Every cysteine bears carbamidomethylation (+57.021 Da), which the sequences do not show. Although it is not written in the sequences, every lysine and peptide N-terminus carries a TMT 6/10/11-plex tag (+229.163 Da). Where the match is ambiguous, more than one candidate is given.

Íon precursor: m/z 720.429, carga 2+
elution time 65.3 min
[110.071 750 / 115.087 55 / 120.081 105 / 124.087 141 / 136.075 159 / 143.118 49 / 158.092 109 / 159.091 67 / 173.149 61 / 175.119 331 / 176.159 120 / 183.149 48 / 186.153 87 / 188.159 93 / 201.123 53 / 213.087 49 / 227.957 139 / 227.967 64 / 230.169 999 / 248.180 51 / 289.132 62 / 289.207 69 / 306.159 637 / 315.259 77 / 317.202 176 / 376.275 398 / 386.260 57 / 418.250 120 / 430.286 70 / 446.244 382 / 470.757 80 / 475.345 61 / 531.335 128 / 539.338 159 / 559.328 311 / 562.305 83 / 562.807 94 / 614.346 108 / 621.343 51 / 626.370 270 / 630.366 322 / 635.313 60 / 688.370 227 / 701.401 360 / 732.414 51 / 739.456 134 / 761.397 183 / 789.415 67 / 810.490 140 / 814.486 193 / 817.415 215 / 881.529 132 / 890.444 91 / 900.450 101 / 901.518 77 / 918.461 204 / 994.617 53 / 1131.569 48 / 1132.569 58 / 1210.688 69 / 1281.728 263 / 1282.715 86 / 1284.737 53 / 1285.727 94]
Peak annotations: 376.275 (y1+), 539.338 (y2+), 626.370 (y3+), 739.456 (y4+), 810.490 (y5+), 881.529 (y6+), 994.617 (y7+), 317.202 (b1+), 446.244 (b2+), 559.328 (b3+), 630.366 (b4+), 701.401 (b5+), 814.486 (b6+), 901.518 (b7+), 289.207 (a1+), 418.250 (a2+), 531.335 (a3+), 136.075 (imm Y), 230.169 (intact tag)
Best candidate: SELAALSYK
Posterior probability: 0.99
Competing matches: none
Mods: only the fixed ones | Calculated mass: 1438.8437 Da | Backbone bonds with an ion: 8 of 8 | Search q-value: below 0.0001 | Protein match: Uncharacterized protein, isoform B (CG15165, M9NDT0) | Protein positions: 79-87 | Taxon: Drosophila melanogaster | Neutral mass: 1438.843 Da

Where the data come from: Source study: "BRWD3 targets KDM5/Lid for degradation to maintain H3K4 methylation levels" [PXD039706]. The sample material stems from Drosophila melanogaster. 18-24 h embryos lysed in NP40 buffer; anti-HA magnetic bead IP; methanol/chloroform precipitation, trypsin digestion, TMT10plex labelling, pooled; MudPIT (C18/SCX) nanoLC-MS/MS with data-dependent HCD on Orbitrap. Recorded for this sample: material: embryos; time: 18-24 h after egg laying; extract: anti-HA immunoprecipitation; mixed conditions: BRWD3-HA IP and Oregon-R control IP, 3 replicates each. The protease used was trypsin. Setup: Orbitrap Fusion, HCD.